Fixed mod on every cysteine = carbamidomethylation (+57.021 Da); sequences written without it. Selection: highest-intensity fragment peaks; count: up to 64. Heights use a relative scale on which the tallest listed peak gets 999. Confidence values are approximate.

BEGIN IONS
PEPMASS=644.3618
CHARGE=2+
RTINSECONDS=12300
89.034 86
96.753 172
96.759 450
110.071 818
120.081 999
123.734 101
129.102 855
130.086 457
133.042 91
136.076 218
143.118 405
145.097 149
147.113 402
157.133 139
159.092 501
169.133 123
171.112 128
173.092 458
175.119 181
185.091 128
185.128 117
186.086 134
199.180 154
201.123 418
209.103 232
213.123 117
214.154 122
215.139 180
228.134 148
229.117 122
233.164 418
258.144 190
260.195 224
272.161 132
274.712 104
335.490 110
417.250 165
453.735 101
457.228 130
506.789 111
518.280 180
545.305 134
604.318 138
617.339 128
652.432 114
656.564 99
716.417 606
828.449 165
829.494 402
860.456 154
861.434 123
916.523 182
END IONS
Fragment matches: 147.11 y1 +K, 260.20 y2 +I, 518.28 y4 +EE, 617.34 y5 +V, 716.42 y6 +V, 829.49 y7 +I, 916.52 y8 +S, 258.14 b3 +SGL, 129.10 y1-H2O, 130.09 y1-NH3, 506.79 y9-H2O^2+, 457.23 int. VVEE
Likeliest peptide: SGLNSIVVEEIK - very high
Modified residues: none
Calculated monoisotopic mass: 1286.7082 Da
Error: +0.7 ppm
Precursor neutral mass: 1286.709 Da
Residues whose order the peaks leave open: S1-L3

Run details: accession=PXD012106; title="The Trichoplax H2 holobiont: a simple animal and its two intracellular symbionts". The origin of the sample is Trichoplax sp. H2. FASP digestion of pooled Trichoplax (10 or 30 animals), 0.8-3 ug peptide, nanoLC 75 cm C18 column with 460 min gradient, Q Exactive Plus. The sample: material: whole animals. The protease here was trypsin. Fragmentation: HCD.